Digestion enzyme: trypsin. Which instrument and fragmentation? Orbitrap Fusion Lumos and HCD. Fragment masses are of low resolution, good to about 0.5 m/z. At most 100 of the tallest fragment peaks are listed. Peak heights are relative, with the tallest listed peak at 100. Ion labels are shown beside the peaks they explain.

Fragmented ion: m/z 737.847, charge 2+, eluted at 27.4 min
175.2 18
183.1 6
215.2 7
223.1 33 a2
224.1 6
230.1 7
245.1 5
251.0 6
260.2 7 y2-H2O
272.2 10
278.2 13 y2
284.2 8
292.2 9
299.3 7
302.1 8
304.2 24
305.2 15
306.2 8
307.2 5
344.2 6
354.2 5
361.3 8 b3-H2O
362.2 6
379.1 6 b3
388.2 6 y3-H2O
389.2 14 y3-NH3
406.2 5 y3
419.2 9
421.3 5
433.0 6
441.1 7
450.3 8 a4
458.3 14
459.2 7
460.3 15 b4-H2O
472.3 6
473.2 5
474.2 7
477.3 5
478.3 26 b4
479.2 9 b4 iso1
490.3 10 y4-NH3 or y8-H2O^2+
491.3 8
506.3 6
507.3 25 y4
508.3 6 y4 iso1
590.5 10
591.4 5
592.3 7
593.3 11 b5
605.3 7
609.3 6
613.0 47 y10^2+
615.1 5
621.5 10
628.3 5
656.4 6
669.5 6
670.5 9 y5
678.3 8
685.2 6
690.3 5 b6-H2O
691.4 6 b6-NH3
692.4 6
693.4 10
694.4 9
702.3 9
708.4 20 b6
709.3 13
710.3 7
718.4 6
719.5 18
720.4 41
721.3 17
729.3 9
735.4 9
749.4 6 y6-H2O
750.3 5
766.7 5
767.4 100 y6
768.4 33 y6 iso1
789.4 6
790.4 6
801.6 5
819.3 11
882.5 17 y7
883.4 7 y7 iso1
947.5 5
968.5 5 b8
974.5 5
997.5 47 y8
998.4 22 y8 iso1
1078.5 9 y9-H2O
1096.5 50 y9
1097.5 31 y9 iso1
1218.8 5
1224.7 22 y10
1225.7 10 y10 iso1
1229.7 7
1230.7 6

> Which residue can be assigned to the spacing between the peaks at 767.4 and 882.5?
The two peaks differ by 115.1; this matches aspartate (D), residue mass 115.0.

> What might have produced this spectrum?
SYKVDDPYTQMK [99%]

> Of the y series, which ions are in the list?
y2, y3, y4, y5, y6, y7, y8, y9 and y10.

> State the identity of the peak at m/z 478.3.
Peak at m/z 478.3, assigned b4: the first 4 residues (SYKV), charge 1+.